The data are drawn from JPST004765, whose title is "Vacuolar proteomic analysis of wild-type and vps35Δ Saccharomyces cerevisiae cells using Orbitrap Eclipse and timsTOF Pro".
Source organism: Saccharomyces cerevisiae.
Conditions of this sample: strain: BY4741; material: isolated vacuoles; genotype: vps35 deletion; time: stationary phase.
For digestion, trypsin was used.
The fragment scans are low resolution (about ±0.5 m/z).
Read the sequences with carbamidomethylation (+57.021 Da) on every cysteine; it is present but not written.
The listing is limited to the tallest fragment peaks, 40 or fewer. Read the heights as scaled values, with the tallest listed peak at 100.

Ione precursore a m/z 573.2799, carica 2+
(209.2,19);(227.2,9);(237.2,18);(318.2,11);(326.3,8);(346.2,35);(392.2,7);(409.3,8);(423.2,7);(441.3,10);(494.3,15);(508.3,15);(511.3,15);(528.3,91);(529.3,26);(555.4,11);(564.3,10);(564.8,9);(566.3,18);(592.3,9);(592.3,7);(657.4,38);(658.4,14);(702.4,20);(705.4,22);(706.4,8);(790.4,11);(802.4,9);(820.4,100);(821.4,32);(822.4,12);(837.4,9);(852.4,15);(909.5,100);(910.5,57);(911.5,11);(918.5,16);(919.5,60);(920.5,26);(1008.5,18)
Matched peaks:
| m/z | ion |
|---|---|
| 209.2 | a2 |
| 237.2 | b2 |
| 346.2 | y3 |
| 423.2 | b4-H2O |
| 441.3 | b4 |
| 564.3 | precursor-H2O++ |
| 592.3 | y5 |
| 705.4 | y6 |
| 706.4 | y6 M+1 |
| 852.4 | y7 |
| 909.5 | y8 |
| 910.5 | y8 M+1 |
| 1008.5 | y9 |
Call: HVGFIMDGNR - high
Formula: C49H76N16O14S | Monoisotopic mass: 1144.5448 Da | Explained intensity: 35% | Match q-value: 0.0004 | Protein match: Dehydrodolichyl diphosphate synthase complex subunit RER2 (RER2, P35196) | Position in protein: 34-43 | Organism: Saccharomyces cerevisiae | Residues the ladder does not order: M6-D7, G8-R10